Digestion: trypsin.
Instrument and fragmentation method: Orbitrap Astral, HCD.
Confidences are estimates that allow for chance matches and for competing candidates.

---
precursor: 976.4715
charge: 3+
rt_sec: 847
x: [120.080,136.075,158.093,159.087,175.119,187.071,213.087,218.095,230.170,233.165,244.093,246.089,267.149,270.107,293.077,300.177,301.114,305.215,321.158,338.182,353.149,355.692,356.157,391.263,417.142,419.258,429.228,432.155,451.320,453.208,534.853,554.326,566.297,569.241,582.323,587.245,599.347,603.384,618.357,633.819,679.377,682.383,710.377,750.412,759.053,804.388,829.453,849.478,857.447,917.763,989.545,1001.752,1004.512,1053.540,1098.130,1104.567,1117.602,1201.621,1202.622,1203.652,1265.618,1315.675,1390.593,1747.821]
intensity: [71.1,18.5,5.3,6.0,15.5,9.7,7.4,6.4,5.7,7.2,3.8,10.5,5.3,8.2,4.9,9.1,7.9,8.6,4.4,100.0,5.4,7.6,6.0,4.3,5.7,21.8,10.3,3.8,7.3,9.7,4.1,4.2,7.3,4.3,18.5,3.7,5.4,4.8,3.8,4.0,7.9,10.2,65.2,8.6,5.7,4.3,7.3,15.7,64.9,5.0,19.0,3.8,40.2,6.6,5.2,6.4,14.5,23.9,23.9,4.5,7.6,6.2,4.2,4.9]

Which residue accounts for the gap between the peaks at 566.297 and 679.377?
Taking the difference yields 113.080, in agreement with leucine or isoleucine (L/I), residue mass 113.084.

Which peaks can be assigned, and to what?
175.12 is y1, 338.18 is y2, 453.21 is y3, 566.30 is y4, 679.38 is y5, 750.41 is y6, 849.48 is y7, 1053.54 is y9, 1265.62 is y11, 419.26 is b1, 582.32 is b2, 710.38 is b3, 857.45 is b4, 1004.51 is b5, 1117.60 is b6, 158.09 is y1-NH3, 321.16 is y2-NH3, 989.55 is y9-CH4SO, 1104.57 is y10-CH4SO, 1201.62 is y11-CH4SO, 391.26 is a1, 554.33 is a2, 682.38 is a3, 829.45 is a4, 187.07 is int. GE, 213.09 is int. PD, 218.10 is int. NM-CO, 244.09 is int. EN, 246.09 is int. NM, 270.11 is int. PDG, 301.11 is int. GEN, 417.14 is int. PDGM[Oxidation], 432.16 is int. GENM, 587.25 is int. PDGM[Oxidation]VA, 120.08 is imm. F, 136.08 is imm. Y, 305.22 is whole tag, 1202.62 is y11-CH4SO isotope

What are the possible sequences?
#1 [TMTpro]-NYQFFIGENMNPDGM[Oxidation]VALLDYR (confidence 99%)

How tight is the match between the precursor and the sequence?
The theoretical value, m/z 976.4724, yields a relative error of -0.9 ppm.